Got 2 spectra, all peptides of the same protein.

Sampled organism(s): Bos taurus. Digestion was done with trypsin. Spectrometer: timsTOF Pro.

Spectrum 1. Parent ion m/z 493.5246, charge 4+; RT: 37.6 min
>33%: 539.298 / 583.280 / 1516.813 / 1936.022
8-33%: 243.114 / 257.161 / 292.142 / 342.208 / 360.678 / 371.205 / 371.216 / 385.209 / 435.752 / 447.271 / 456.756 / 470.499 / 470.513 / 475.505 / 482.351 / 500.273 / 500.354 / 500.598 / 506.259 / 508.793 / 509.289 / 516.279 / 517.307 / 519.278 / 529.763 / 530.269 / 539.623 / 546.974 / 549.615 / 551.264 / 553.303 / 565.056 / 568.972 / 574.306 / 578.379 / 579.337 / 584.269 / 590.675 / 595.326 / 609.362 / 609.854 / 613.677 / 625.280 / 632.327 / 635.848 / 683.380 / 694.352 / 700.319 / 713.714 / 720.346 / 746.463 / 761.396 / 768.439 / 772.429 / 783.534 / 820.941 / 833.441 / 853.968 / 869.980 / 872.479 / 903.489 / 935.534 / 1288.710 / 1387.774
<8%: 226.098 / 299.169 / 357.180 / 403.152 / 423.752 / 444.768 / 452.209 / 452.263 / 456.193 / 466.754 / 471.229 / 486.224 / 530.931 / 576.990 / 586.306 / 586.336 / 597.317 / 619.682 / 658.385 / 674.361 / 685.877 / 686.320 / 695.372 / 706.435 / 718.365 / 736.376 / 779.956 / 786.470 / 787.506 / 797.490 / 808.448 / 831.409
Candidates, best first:
1. NQLVEVEKVVLHPDHSK (prob. 0.99)
Interpreted peaks: y5(2+) (292.142), y6(2+) (360.678), y3 (371.205), int(VLHP) (447.271), y8(2+) (466.754), y4 (486.224), y9(2+) (516.279), y14(3+) (539.298), y15(3+) (576.990), y5 (583.280), y16(3+) (619.682), y11-H2O(2+) (635.848), b6 (683.380), y12-NH3(2+) (685.877), y6 (720.346), y14(2+) (808.448), y7 (833.441), y11 (1288.710), y12 (1387.774), y13 (1516.813)

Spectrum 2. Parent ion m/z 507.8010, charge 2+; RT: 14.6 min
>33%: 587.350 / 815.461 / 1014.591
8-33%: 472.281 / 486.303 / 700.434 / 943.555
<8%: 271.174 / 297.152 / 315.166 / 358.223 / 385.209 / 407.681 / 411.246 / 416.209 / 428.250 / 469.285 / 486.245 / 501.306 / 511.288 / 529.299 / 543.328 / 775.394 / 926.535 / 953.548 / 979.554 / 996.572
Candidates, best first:
1. AKDITPTLR (prob. 0.99)
Interpreted peaks: y2-NH3 (271.174), b3-H2O (297.152), b3 (315.166), b4 (428.250), y8(2+) (472.281), y4 (486.303), a5 (501.306), b5-H2O (511.288), b5 (529.299), y5 (587.350), y6 (700.434), y7 (815.461), y8-NH3 (926.535), y8 (943.555), parent (1014.591)

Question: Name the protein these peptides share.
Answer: Haptoglobin (HP, Q2TBU0).

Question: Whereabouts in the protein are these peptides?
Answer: AKDITPTLR (209-217), NQLVEVEKVVLHPDHSK (223-239).

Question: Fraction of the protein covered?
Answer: The peptides cover 26 of the 401 residues, i.e. 6%.